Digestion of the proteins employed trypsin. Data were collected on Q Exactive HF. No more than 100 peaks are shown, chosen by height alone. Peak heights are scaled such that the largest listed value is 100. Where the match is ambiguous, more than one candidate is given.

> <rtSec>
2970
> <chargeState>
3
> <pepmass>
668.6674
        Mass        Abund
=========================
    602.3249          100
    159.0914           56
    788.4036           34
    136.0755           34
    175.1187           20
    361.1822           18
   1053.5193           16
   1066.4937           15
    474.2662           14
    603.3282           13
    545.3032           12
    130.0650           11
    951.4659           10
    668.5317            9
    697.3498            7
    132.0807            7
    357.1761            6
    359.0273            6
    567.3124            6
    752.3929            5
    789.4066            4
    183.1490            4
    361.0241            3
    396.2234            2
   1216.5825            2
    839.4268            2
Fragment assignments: y1 175.1187; y3 361.1822; y4 474.2662; y5 545.3032; y6 602.3249; y7 788.4036; y8 951.4659; y9 1066.4937; b4 357.1761; b8 697.3498; b10 839.4268; b12 1053.5193; b13 1216.5825; Y immonium 136.0755; W immonium 159.0914; y6 isotope 603.3282; y7 isotope 789.4066
Possible identities: {"IGADP[Oxidation]LGGAAVDYWGAIGER": 0.45}